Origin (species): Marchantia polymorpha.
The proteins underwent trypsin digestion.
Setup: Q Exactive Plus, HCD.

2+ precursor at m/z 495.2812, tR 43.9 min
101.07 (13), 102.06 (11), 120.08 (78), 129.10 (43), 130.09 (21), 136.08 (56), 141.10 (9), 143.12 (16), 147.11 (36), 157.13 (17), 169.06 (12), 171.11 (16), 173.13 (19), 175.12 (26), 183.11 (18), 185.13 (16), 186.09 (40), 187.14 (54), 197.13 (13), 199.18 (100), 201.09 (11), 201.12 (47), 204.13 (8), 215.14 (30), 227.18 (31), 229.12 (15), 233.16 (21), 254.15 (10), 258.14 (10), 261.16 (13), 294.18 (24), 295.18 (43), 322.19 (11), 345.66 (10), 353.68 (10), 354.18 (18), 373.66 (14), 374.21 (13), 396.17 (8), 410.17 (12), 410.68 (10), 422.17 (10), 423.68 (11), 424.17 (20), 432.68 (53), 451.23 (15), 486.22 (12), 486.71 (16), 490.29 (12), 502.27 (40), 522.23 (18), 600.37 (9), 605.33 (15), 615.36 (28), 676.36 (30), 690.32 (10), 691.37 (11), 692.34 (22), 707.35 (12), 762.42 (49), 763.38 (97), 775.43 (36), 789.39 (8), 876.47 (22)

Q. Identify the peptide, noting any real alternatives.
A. LLASDTLEK (prob. 0.98)

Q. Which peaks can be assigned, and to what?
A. 199.18 -> a2; 763.38 -> y7; 129.10 -> y1-H2O; 147.11 -> y1; 227.18 -> b2; 692.34 -> y6; 876.47 -> y8; 130.09 -> y1-NH3; 490.29 -> y4; 102.06 -> imm. E; 258.14 -> y2-H2O
Likely co-fragmented peptide: EVFLQQAR, 2+, precursor 495.77. Ions: 175.12 -> y1; 229.12 -> b2; 374.21 -> y3; 502.27 -> y4; 615.36 -> y5; 762.42 -> y6